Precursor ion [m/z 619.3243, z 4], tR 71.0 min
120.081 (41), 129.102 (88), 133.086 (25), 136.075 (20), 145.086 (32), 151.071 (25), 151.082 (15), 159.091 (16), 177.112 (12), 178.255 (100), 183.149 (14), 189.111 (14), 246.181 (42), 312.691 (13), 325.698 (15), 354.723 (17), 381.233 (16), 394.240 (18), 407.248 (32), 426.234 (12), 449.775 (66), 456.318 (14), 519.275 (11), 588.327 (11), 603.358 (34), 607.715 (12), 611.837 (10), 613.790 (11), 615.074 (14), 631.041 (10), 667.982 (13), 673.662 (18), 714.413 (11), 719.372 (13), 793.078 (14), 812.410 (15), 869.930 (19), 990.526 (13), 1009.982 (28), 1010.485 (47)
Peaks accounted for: 246.18 is y2; 456.32 is y4; 714.41 is y7; 990.53 is y9; 588.33 is y11(2+); 719.37 is y13(2+); 812.41 is y14(2+); 869.93 is y15(2+); 793.08 is y22(3+); 426.23 is b9(2+); 519.28 is b10(2+); 1009.98 is b19(2+); 673.66 is b19(3+); 615.07 is precursor-NH3(4+); 120.08 is Imm-F; 159.09 is Imm-W; 1010.49 is b19(2+)+i
Possible sequences: {"PPSAKAAIDWFDGKEFSGNPIKV": 0.90}
Mods: none
Molecular formula: C115H172N28O33
Protein: RNA-binding protein FUS (FUS, P35637)
Position in protein: 344-366
Species: Homo sapiens
Observed mass: 2473.268 Da

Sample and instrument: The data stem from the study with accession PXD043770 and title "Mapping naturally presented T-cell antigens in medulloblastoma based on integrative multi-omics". Source organism: Homo sapiens. Sample details: material: brain tumor tissue; clinical group: medulloblastoma; extract: HLA class II immunoprecipitation (Tü39 and L243). Digestion enzyme: none used. Tandem mass spectra were obtained on Orbitrap Fusion Lumos by means of HCD fragmentation.